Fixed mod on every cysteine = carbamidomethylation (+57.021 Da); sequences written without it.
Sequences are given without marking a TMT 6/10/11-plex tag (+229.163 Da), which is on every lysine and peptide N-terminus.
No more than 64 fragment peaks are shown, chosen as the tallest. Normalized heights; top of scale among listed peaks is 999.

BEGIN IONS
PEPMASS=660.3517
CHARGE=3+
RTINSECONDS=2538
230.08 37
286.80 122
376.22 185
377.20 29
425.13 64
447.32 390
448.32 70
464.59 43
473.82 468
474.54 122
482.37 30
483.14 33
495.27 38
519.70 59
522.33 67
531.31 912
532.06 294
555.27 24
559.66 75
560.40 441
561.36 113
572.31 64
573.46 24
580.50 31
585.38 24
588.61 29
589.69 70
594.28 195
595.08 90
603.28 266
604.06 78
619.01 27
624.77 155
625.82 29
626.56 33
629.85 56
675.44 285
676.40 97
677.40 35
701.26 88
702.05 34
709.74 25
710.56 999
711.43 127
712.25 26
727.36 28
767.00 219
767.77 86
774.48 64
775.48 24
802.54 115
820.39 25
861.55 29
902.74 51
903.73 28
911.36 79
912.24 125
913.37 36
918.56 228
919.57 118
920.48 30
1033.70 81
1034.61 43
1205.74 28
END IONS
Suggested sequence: ARDATSDDGSVDLAK
Posterior probability: 99%
Modified residues: only the fixed ones
Chemical formula: C76[13C]8H141N21[15N]2O31
Calculated monoisotopic mass: 1978.0373 Da
Mass error: -2.0 ppm
Cleavages seen: 9 of 14
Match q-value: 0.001
Protein's organism: Pelagomonas calceolata
Precursor neutral mass: 1978.033 Da
Residues the ladder does not order: A1-D3, A4-D7
Identified fragments:
* 710.56 = b12 2+
* 531.31 = b8 2+
* 473.82 = b7 2+
* 560.40 = y3
* 447.32 = y2
* 675.44 = y4
* 603.28 = b10 2+
* 918.56 = y7
* 767.00 = b13 2+
* 594.28 = b10-H2O 2+
* 376.22 = y1
* 286.80 = b3 2+
* 919.57 = y7 iso1
* 802.54 = b14 2+
* 561.36 = y3 iso1
* 676.40 = y4 iso1
* 701.26 = b12-H2O 2+
* 1033.70 = y8
* 448.32 = y2 iso1
* 572.31 = b3
* 774.48 = y5
* 1034.61 = y8 iso1
* 861.55 = y6
* 377.20 = y1 iso1
* 727.36 = b5-NH3
* 555.27 = b3-NH3
* 573.46 = b3 iso1
* 775.48 = y5 iso1

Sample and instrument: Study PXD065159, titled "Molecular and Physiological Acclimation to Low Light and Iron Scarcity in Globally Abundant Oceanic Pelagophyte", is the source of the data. The sample derives from Pelagomonas calceolata. Sample conditions: strain: CCMP1756; material: cells; medium: Aquil synthetic seawater; mixed conditions: iron replete, deplete and resupply at high and low light, day and night, plus pooled reference; fraction: 10. The peptides come from proteins digested with trypsin. Spectra were acquired by CID fragmentation; the instrument was LTQ Orbitrap Velos. MS2 resolution: low (0.5 m/z tolerance).